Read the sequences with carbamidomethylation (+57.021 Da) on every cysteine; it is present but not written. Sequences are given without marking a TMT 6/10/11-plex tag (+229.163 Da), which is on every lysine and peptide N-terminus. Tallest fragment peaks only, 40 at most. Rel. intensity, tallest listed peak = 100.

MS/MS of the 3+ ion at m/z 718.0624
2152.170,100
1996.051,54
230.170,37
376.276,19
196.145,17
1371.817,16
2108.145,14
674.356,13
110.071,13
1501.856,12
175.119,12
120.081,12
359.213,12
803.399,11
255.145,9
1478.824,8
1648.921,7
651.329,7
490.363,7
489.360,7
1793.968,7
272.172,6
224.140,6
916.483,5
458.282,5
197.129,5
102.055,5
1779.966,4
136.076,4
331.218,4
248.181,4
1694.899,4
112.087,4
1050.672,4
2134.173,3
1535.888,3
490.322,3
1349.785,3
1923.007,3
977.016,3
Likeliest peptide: EVTDEIVKEFMTPR
Estimated confidence: 0.99
Error: +0.1 ppm
Share of listed intensity explained: 61%
Cleavages seen: 10 of 13
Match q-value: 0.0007
Measured neutral mass: 2151.165 Da
Order not fixed by the main ion series: T3-D4, V7-E9
Explained peaks:
ion	m/z
y1 +R	175.12
y2 +P	272.17
y5 +FMT	651.33
y9	1349.79
y10 +E	1478.82
y12 +TD	1694.90
y13 +V	1793.97
b1 +E	359.21
b2 +V	458.28
b4 +TD	674.36
b5 +E	803.40
b6 +I	916.48
b9 +VKE	1501.86
b10 +F	1648.92
b11 +M	1779.97
y2-NH3	255.15
a1	331.22
parent	2152.17
imm E	102.06
imm R-NH3	112.09
imm F	120.08
cleaved tag	230.17

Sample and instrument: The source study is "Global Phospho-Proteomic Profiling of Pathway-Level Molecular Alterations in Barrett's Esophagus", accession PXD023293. organism=Homo sapiens. Recorded for this sample: material: esophageal biopsy; multiplexed: Barrett's esophagus, paired adjacent normal and non-Barrett's control biopsies. The peptides come from proteins digested with trypsin. The experiment used Q Exactive HF-X as its mass spectrometer. Note that fragments of known charge are reported as if singly charged.